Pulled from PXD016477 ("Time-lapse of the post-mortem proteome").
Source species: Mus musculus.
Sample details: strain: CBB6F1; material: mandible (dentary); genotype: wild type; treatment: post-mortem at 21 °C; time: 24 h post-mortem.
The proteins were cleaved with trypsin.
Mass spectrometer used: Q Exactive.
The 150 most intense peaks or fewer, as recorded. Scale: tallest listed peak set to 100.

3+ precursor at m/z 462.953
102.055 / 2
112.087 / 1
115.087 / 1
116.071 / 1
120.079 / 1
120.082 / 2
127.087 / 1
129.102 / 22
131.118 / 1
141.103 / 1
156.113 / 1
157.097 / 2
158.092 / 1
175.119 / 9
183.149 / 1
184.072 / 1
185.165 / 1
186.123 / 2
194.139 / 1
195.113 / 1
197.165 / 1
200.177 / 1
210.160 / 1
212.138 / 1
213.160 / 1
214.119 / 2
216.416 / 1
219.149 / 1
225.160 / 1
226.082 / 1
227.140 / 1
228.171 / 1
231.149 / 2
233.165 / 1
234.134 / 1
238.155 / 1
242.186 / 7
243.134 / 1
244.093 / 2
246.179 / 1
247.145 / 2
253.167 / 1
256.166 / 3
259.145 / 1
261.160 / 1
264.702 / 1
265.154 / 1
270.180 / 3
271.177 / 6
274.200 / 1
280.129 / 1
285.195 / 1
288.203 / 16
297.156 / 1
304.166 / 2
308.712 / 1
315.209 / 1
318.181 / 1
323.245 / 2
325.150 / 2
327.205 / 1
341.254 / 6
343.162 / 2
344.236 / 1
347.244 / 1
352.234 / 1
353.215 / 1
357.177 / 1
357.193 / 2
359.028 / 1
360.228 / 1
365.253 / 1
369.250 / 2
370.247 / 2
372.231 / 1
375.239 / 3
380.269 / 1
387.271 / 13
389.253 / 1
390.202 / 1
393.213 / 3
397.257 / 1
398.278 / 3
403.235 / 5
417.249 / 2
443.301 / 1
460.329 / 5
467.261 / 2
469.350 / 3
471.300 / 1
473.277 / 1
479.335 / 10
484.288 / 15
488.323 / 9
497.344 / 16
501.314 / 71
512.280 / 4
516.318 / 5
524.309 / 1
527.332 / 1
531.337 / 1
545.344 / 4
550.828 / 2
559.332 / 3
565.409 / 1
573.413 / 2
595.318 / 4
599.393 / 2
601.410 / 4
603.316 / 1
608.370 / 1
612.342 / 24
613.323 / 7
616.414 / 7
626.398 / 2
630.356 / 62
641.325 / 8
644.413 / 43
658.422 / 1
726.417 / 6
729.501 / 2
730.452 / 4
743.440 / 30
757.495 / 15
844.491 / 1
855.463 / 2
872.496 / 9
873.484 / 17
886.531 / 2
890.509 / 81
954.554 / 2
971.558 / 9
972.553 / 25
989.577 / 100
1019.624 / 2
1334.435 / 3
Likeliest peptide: GVLKVFLENVIR (confidence 0.99)
Modified residues: none | Formula: C65H111N17O16 | Calculated monoisotopic mass: 1385.8395 Da | Intensity explained: 85% | Cleavages seen: 10 of 11 | Measured neutral mass: 1385.837 Da
Interpreted peaks:
immonium E: 102.06
immonium R-NH3: 112.09
immonium F: 120.08
a2: 129.10
b2: 157.10
y1-NH3: 158.09
y1: 175.12
internal VL-CO: 185.17
internal NV-CO: 186.12
y3 2+: 194.14
internal KV-CO: 200.18
internal VL: 213.16
internal NV: 214.12
internal VF-CO: 219.15
internal EN-H2O: 226.08
internal KV: 228.17
internal FL-CO: 233.17
a3: 242.19
internal LE: 243.13
internal EN: 244.09
internal VF: 247.15
internal FL: 261.16
b3: 270.18
y2-NH3: 271.18
y2: 288.20
internal ENV-H2O: 325.15
internal NVI: 327.21
internal VLK: 341.25
internal ENV: 343.16
internal LEN: 357.18
internal VFL: 360.23
y3-NH3: 370.25
internal KVF: 375.24
b4-H2O: 380.27
y3: 387.27
internal FLE: 390.20
b4: 398.28
a5: 469.35
b5-H2O: 479.34
y4-NH3: 484.29
internal LKVF: 488.32
b5: 497.34
y4: 501.31
y9-NH3 2+: 550.83
y5-H2O: 612.34
a6: 616.41
b6-H2O: 626.40
y5: 630.36
b6: 644.41
y6-NH3: 726.42
a7: 729.50
y6: 743.44
b7: 757.50
y7-H2O: 872.50
y7-NH3: 873.48
b8: 886.53
y7: 890.51
y8-H2O: 971.56
y8-NH3: 972.55
y8: 989.58